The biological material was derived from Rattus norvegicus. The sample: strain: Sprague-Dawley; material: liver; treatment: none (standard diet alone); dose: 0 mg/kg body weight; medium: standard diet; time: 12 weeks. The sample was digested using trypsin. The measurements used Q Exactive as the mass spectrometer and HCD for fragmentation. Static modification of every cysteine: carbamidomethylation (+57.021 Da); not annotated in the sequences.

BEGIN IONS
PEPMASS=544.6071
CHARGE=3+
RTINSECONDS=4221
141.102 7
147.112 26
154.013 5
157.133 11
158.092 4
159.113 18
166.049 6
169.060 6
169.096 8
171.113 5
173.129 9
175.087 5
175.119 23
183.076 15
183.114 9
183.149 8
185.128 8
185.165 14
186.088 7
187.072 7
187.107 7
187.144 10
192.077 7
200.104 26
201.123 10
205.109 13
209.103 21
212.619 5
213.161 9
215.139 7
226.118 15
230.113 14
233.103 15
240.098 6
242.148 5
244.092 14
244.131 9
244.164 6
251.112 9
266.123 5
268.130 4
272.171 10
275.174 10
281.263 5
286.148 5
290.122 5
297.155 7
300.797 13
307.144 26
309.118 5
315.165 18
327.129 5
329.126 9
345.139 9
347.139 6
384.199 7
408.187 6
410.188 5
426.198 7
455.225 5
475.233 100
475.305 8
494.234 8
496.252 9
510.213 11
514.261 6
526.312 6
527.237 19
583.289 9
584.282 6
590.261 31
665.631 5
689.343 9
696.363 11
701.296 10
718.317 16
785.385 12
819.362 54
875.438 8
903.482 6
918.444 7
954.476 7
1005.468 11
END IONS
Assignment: AQGSVALSVTQDPACK
Certainty: 0.99
Mass error: +0.6 ppm
Bonds covered: 10 of 15
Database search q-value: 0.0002
From protein: 3-hydroxyanthranilate 3,4-dioxygenase (Haao, P46953)
Location: 267-282
Taxon: Rattus norvegicus
Neutral mass: 1630.799 Da
Residues the ladder does not order: A1-Q2, G3-A6, P13-A14
Fragment annotation: 475.233 [y4+], 819.362 [y7+], 590.261 [y5+], 147.112 [y1+], 200.104 [b2+], 307.144 [y2+], 315.165 [int. GSVA], 159.113 [int. SV-CO], 718.317 [y6+], 226.118 [int. GSV-H2O], 183.076 [b2-NH3+], 244.092 [int. QD], 230.113 [int. TQ], 696.363 [b8-H2O+], 1005.468 [y9+], 157.133 [int. AL-CO], 201.123 [int. LS], 701.296 [y6-NH3+], 183.114 [int. LS-H2O], 329.126 [int. PAC], 496.252 [b6-H2O+], 173.129 [int. LS-CO], 345.139 [int. TQD], 244.131 [int. GSV], 169.096 [int. PA], 494.234 [y9-H2O++], 185.128 [int. AL], 426.198 [b5-NH3+], 918.444 [y8+], 186.088 [int. QG], 187.107 [int. SV], 141.102 [int. PA-CO], 240.098 [b3-NH3+], 514.261 [b6+], 327.129 [b4-NH3+], 171.113 [int. VA], 290.122 [y2-NH3+], 410.188 [y7++], 158.092 [int. QG-CO]